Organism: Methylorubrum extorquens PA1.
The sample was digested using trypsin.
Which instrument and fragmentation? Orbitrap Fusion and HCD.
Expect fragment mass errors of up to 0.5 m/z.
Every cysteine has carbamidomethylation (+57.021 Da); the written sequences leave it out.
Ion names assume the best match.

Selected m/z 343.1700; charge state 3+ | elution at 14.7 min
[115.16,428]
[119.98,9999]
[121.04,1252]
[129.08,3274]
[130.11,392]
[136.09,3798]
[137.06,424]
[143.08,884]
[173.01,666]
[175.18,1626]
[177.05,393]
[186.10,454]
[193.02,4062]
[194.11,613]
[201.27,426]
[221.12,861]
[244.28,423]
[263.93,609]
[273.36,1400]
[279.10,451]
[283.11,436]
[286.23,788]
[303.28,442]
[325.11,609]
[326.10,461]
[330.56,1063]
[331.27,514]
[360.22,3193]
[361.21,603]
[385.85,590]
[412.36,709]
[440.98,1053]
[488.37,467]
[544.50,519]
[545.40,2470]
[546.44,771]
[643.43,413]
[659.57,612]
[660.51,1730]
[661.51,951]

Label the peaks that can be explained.
175.18 is y1; 303.28 is y2; 360.22 is y3; 488.37 is y4; 545.40 is y5; 273.36 is y5²⁺; 660.51 is y6; 330.56 is y6²⁺; 221.12 is y6³⁺; 412.36 is y7²⁺; 440.98 is y8²⁺; 286.23 is y2-NH3; 119.98 is imm(F); 136.09 is imm(Y); 361.21 is y3+i; 546.44 is y5+i; 661.51 is y6+i

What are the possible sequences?
* FGYDGKGQR (confident)